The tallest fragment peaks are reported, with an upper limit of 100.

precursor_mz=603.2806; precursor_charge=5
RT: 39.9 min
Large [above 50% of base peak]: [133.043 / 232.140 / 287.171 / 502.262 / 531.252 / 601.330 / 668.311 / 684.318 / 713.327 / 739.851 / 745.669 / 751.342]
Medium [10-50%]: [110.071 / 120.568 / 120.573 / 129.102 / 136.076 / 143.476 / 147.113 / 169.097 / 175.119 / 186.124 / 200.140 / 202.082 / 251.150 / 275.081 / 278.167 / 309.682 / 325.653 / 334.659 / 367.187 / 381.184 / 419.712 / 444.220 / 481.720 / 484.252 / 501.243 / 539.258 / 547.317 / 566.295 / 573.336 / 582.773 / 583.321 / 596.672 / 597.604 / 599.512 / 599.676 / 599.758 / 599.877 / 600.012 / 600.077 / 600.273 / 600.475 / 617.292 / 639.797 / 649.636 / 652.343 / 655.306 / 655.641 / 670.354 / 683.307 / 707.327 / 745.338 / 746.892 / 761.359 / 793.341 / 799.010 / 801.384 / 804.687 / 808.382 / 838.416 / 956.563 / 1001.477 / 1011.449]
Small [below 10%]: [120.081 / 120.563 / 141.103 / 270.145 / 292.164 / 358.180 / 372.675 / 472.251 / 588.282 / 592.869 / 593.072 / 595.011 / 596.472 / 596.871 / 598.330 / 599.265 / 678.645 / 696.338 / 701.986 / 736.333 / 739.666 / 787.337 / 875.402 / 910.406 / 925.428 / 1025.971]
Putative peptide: [+57.0215]-ATKGSVC[+57.0215]NSSNSFHSLNYYGIHSPDGR
Match probability: 70%
Other contenders: ATK[+57.0215]GSVC[+57.0215]NSSNSFHSLNYYGIHSPDGR (prob. 5%)
Observed mass: 3011.367 Da
Annotated peaks, taking the likeliest candidate:
H immonium	110.071
F immonium	120.081
C(cam) immonium	133.043
Y immonium	136.076
y1	175.119
int(KG)	186.124
int(NS)	202.082
y2	232.140
int(IH)	251.150
int(C[+57.0215]N)	275.081
int(TKG)	287.171
b6-H2O^2	292.164
y6-H2O^2	325.653
y6^2	334.659
b7-NH3^2	372.675
b7^2	381.184
y8^2	419.712
y4	444.220
b9^2	481.720
b5-H2O	484.252
y9^2	501.243
b5	502.262
y5	531.252
y14^3	539.258
a6	573.336
y10^2	582.773
b6-H2O	583.321
y15^3	588.282
precursor-H2O^5	599.676
precursor-NH3^5	599.877
precursor-NH3^5+i	600.077
precursor-NH3^5+2i	600.273
precursor-NH3^5+3i	600.475
b6	601.330
y16^3	617.292
y11^2	639.797
y17^3	655.306
y17^3+i	655.641
y6	668.311
y18^3	684.318
y12^2	696.338
y19^3	713.327
y13^2	739.851
y20^3	751.342
b7	761.359
y21^3	804.687
y14^2	808.382
y8	838.416
b8	875.402
y16^2	925.428
y9	1001.477
y18^2	1025.971

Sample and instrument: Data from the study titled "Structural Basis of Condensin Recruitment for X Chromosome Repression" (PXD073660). The sample material stems from Caenorhabditis elegans. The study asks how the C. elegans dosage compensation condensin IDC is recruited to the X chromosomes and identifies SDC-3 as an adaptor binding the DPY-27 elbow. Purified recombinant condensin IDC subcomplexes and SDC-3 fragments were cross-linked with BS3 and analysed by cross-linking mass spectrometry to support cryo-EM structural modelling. Experimental condition: treatment: BS3 cross-linking; dose: 0.5 mM BS3; extract: in-gel trypsin digest of cross-linked bands. The digest was prepared with trypsin. The instrument used was Orbitrap Ascend.